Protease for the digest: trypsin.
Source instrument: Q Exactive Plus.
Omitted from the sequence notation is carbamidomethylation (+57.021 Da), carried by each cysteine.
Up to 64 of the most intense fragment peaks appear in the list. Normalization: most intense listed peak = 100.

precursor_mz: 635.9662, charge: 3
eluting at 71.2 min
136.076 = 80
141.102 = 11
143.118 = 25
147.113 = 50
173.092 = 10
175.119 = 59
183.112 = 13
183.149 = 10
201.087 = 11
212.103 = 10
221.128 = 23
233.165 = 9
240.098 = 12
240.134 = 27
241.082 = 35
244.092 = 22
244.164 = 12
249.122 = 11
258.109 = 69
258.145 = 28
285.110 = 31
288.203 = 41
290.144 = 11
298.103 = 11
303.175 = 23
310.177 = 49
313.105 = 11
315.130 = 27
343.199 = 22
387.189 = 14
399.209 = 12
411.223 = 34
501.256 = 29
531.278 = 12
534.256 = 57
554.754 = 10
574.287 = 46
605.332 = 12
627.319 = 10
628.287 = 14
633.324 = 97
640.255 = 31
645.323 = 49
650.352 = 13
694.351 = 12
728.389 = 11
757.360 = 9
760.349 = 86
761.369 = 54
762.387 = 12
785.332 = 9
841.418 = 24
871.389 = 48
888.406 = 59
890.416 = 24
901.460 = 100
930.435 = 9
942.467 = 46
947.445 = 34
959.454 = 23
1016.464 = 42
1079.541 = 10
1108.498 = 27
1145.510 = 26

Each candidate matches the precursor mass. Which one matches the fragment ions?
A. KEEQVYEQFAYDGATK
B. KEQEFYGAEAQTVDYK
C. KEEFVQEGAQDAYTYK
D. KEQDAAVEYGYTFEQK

Candidate C: KEEFVQEGAQDAYTYK. Matched b and y ions stand at 4 for A, 3 for B, 16 for C and 2 for D.

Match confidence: high, 99%
Assignments: 147.113: y1, 310.177: y2, 411.223: y3, 574.287: y4, 645.323: y5, 760.349: y6, 888.406: y7, 959.454: y8, 1016.464: y9, 1145.510: y10, 258.145: b2, 387.189: b3, 534.256: b4, 633.324: b5, 890.416: b7, 947.445: b8, 627.319: y5-H2O, 871.389: y7-NH3, 240.134: b2-H2O, 605.332: a5, 240.098: int. QE-H2O, 244.092: int. QD, 258.109: int. QE, 315.130: int. QEG, 136.076: imm. Y